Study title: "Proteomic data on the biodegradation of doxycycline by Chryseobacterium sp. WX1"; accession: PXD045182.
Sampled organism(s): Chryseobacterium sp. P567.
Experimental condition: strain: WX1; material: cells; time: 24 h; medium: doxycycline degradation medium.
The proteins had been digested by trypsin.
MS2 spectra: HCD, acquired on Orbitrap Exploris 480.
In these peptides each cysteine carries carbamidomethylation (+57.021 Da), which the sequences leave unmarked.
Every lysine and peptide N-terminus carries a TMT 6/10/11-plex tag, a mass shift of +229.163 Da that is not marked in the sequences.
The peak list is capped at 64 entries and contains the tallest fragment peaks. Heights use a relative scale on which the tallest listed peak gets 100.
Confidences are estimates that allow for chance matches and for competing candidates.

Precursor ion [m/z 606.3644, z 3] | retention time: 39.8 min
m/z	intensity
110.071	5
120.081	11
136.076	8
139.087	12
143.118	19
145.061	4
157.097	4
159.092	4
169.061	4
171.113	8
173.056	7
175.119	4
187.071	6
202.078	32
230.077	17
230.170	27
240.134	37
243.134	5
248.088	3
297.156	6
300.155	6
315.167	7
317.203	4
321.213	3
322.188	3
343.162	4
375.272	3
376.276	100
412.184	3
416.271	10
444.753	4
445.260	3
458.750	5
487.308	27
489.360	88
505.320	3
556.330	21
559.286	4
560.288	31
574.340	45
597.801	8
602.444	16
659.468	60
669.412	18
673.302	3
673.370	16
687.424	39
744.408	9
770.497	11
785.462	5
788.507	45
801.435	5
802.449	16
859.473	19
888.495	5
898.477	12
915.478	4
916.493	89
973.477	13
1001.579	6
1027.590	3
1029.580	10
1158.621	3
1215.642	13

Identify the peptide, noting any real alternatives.
SVASIN[+0.9840]GGIEGLLK
Estimated confidence: 0.99

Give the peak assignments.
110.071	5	none
120.081	11	none
136.076	8	none
139.087	12	none
143.118	19	int. VA-CO
145.061	4	int. N[+0.9840]G-CO
157.097	4	none
159.092	4	none
169.061	4	int. EG-H2O
171.113	8	int. VA
173.056	7	int. N[+0.9840]G
175.119	4	none
187.071	6	int. EG
202.078	32	none
230.077	17	int. N[+0.9840]GG
230.170	27	whole tag
240.134	37	none
243.134	5	int. IE
248.088	3	none
297.156	6	none
300.155	6	int. GIE
315.167	7	none
317.203	4	b1
321.213	3	none
322.188	3	none
343.162	4	int. IN[+0.9840]GG
375.272	3	none
376.276	100	y1
412.184	3	none
416.271	10	b2
444.753	4	none
445.260	3	none
458.750	5	none
487.308	27	b3
489.360	88	y2
505.320	3	none
556.330	21	b4-H2O
559.286	4	none
560.288	31	none
574.340	45	b4
597.801	8	none
602.444	16	y3
659.468	60	y4
669.412	18	b5-H2O
673.302	3	none
673.370	16	none
687.424	39	b5
744.408	9	none
770.497	11	y5-H2O
785.462	5	none
788.507	45	y5
801.435	5	none
802.449	16	b6
859.473	19	b7
888.495	5	a8
898.477	12	b8-H2O
915.478	4	none
916.493	89	b8
973.477	13	none
1001.579	6	a9
1027.590	3	none
1029.580	10	b9
1158.621	3	b10
1215.642	13	b11

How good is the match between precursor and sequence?
The m/z calculates to 606.3643, so the error is +0.1 ppm.